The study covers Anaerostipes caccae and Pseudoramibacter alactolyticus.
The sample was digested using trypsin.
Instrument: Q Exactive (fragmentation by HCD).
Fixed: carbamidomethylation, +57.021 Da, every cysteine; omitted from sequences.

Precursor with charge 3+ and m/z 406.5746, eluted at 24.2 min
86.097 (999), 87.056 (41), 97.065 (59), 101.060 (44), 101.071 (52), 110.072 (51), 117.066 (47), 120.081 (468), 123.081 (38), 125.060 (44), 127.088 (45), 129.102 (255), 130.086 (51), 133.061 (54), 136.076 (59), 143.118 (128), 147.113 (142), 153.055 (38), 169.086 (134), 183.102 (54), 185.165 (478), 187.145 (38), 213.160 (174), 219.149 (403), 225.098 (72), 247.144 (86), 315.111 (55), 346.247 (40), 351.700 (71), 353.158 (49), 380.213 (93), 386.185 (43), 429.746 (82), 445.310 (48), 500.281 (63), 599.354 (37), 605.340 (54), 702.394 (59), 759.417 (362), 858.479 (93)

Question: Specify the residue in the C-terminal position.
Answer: K (lysine).

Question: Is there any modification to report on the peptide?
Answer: No, none.

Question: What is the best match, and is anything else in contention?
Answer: IVFVGPCVAKK
How sure: 0.99

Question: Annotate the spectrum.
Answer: y1 = 147.113; y3 = 346.247; y4 = 445.310; y5 = 605.340; y6 = 702.394; y6++ = 351.700; y7 = 759.417; y7++ = 380.213; y8 = 858.479; y8++ = 429.746; b2 = 213.160; y1-H2O = 129.102; y1-NH3 = 130.086; a2 = 185.165; int(VF-CO) = 219.149; int(VF) = 247.144; int(GPC) = 315.111; Imm-L/I = 86.097; Imm-F = 120.081

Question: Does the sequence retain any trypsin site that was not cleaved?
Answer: Number missed: 1, directly after K10.

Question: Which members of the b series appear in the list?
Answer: b2.

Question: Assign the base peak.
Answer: m/z 86.097 is due to Imm-L/I, that is, the immonium ion of leucine or isoleucine.

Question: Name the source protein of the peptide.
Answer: 4Fe-4S binding domain protein (ANACAC_03651, B0MJ46, Anaerostipes caccae), residues 339 to 349.